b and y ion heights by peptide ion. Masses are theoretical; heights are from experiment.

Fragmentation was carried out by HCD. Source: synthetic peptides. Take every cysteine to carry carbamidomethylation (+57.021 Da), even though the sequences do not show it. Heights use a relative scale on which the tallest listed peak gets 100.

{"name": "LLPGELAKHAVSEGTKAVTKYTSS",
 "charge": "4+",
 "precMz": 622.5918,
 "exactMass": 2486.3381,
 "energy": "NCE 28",
 "mass_to_charge": [106.050, 193.082, 227.175, 294.130, 457.193, 480.287, 492.772, 510.292, 555.953, 571.806, 585.288, 660.025, 679.844, 686.336, 703.039, 722.046, 729.378, 754.397, 764.896, 785.404, 792.092, 833.426, 856.441, 897.473, 932.992, 959.567, 984.536, 989.534, 1082.566],
 "height": [1, 1, 16, 1, 1, 2, 1, 1, 4, 2, 1, 1, 2, 2, 2, 6, 1, 100, 2, 1, 1, 2, 2, 1, 1, 1, 1, 1, 1],
 "annotation": ["y1", "y2", "b2", "y3", "y4", "b9++", "y9++", "b5", "y16+++", "y11++", "y5", "y19+++", "y13++", "y6", "y20+++", "y21+++", "y14++", "y22+++", "y15++", "y7", "y23+++", "y16++", "y8", "y17++", "y18++", "b9", "y9", "y19++", "y21++"]}

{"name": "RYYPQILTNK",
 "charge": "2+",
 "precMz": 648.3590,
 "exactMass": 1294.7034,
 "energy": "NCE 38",
 "mass_to_charge": [147.113, 261.156, 320.172, 354.677, 362.203, 411.219, 467.761, 475.287, 483.235, 518.285, 580.288, 588.372, 708.346, 813.483, 821.430, 934.515, 976.546, 1035.562, 1149.605],
 "height": [22, 29, 8, 11, 21, 2, 1, 8, 54, 3, 4, 2, 100, 2, 48, 16, 1, 7, 6],
 "annotation": ["y1", "y2", "b2", "b5++", "y3", "b6++", "b7++", "y4", "b3", "b8++", "b4", "y5", "b5", "y7", "b6", "b7", "y8", "b8", "b9"]}

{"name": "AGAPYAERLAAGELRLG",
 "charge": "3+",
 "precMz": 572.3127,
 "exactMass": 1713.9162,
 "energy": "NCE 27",
 "mass_to_charge": [129.066, 189.123, 200.103, 297.156, 322.690, 345.224, 358.208, 393.727, 408.704, 458.309, 460.219, 465.246, 500.764, 528.320, 531.256, 536.283, 587.351, 592.841, 628.359, 644.373, 709.891, 715.410, 758.418, 763.907, 786.447, 793.936, 816.400, 822.447, 899.531, 1000.521],
 "height": [12, 1, 11, 1, 1, 1, 1, 1, 1, 5, 1, 3, 3, 3, 1, 1, 1, 7, 37, 7, 40, 8, 100, 1, 2, 5, 1, 10, 1, 1],
 "annotation": ["b2", "y2", "b3", "b4", "y6++", "y3", "y7++", "y8++", "b8++", "y4", "b5", "b9++", "b10++", "y10++", "b6", "b11++", "y5", "y11++", "y12++", "y6", "y13++", "y7", "y14++", "b15++", "y8", "y15++", "b8", "y16++", "y9", "b10"]}

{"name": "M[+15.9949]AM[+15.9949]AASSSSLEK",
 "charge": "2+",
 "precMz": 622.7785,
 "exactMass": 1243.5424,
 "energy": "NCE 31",
 "mass_to_charge": [147.113, 219.080, 276.155, 366.115, 389.239, 437.152, 476.271, 508.189, 513.742, 549.261, 563.304, 650.336, 737.368, 808.405, 879.442, 1026.477, 1097.514],
 "height": [70, 76, 17, 66, 6, 22, 8, 17, 26, 11, 14, 29, 97, 76, 100, 55, 12],
 "annotation": ["y1", "b2", "y2", "b3", "y3", "b4", "y4", "b5", "y10++", "y11++", "y5", "y6", "y7", "y8", "y9", "y10", "y11"]}